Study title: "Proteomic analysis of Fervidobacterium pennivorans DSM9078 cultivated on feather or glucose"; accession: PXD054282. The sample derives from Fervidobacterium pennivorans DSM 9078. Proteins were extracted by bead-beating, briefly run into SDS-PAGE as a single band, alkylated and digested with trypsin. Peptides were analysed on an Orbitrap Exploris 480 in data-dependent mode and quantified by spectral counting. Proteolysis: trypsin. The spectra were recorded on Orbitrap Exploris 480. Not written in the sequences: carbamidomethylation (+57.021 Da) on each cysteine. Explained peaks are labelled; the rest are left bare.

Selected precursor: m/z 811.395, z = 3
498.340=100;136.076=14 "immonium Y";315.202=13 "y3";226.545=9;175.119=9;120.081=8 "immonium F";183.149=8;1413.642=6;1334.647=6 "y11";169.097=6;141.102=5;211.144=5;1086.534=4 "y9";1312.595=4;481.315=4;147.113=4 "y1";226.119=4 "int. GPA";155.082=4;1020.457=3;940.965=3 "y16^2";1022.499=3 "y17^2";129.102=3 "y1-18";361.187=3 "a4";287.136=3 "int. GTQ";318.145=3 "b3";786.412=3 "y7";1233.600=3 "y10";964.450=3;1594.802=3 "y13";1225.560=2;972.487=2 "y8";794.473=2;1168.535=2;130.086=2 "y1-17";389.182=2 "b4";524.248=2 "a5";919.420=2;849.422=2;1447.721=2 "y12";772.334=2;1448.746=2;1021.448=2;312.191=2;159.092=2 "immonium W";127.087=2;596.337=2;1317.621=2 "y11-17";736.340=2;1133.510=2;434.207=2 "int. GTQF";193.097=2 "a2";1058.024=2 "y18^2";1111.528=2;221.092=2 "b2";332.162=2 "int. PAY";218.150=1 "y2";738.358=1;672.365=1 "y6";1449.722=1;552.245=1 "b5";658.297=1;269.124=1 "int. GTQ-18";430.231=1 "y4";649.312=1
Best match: YGPAYGTQFITFNWNNKDPAK, 0.99
Measured neutral mass: 2431.163 Da
Specificity: one end was not made by the enzyme
Residues the ladder does not order: Y1-G2, G6-Q8, N16-K17